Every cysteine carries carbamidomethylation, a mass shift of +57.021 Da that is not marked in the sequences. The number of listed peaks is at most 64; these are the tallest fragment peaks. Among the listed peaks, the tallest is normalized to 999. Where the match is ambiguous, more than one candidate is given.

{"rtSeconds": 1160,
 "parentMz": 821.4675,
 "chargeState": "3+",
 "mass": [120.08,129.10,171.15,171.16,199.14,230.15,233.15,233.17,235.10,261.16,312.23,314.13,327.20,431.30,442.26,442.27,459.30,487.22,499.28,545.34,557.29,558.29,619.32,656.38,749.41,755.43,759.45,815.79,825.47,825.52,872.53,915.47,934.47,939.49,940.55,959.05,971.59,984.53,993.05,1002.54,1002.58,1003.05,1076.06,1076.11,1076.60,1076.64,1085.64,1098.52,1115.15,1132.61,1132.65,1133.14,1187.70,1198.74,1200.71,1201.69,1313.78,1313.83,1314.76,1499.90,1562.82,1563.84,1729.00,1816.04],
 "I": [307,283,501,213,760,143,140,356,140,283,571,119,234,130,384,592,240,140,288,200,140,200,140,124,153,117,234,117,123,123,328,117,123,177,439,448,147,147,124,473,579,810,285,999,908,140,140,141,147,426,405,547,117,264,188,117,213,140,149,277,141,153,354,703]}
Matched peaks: y4 (442.27), y5 (557.29), y6 (656.38), y7 (755.43), y9 (940.55), y11 (1200.71), y12 (1313.78), y14 (1499.90), y16 (1729.00), y17 (1816.04), y18++ (959.05), y19++ (1002.54), y20++ (1076.11), y21++ (1132.61), b2 (199.14), b3 (312.23), b4 (459.30), y3-H2O (327.20), b15-NH3 (1562.82), a2 (171.15), precursor-NH3+++ (815.79), internal TK (230.15), internal IF-CO (233.17), internal IF (261.16), internal DPT (314.13), immonium F (120.08)
Assignment: VVIFSTSTQSVLFLGKVVDPTKP [0.99]
Modifications: none
Molecular formula: C115H188N26O33
Cleavages seen: 14 of 22
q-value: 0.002
Protein: Kallistatin (SERPINA4, P29622)
Residues: 405-427
Taxon: Homo sapiens
Observed mass: 2461.381 Da
Order taken from the database: T8-Q9, S10-V11, F13-L14, G15-K16, P20-P23

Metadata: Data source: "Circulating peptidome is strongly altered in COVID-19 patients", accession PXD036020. The sample was taken from Homo sapiens. Conditions of this sample: material: citrate plasma; extract: peptides (anion exchange enrichment, C18 SPE); clinical group: SARS-CoV-2 negative control. The peptides went into the measurement without being digested by a protease. Instrument | Q Exactive Plus.